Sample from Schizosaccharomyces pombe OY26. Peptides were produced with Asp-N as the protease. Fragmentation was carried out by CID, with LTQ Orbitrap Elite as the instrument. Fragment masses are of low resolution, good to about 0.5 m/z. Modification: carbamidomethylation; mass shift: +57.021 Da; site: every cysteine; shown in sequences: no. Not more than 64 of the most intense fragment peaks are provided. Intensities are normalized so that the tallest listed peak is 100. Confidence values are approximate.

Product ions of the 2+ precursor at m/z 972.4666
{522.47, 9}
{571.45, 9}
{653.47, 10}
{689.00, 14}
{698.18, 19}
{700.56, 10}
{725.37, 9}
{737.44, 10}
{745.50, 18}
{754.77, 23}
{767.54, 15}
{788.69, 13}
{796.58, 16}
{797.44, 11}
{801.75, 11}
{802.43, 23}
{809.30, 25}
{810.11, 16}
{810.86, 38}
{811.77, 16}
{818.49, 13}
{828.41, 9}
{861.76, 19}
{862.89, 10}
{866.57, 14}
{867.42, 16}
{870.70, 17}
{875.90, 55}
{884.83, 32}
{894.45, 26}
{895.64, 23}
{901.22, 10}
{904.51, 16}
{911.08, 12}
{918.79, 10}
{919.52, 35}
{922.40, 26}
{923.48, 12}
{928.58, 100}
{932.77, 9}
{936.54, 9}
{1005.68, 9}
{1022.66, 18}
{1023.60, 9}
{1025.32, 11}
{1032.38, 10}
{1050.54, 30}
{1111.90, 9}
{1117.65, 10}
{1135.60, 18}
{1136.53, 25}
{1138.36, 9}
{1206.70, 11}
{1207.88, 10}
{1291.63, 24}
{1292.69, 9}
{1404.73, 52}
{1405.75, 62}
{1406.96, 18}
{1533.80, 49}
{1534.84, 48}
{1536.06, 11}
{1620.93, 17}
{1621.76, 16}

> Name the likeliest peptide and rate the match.
DYGEDSAALQKLLESFSA
P(correct): 0.99
Other candidates: none found

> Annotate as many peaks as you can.
1404.73 b13, 1533.80 b14, 1534.84 b14+i, 810.86 b15(2+), 1050.54 b10, 922.40 b9, 894.45 y8, 809.30 b8, 1291.63 b12, 1135.60 y10, 1022.66 y9, 1620.93 b15, 810.11 b8+i, 1621.76 b15+i, 767.54 b14(2+), 923.48 b9+i, 1206.70 y11, 653.47 y6, 1032.38 b10-H2O, 1117.65 y10-H2O, 1292.69 b12+i, 1023.60 y9+i

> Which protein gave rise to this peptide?
Small ribosomal subunit protein eS12A (rps1201, O14062), residues 128 to 145.

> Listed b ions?
b8, b9, b10, b12, b13, b14 and b15.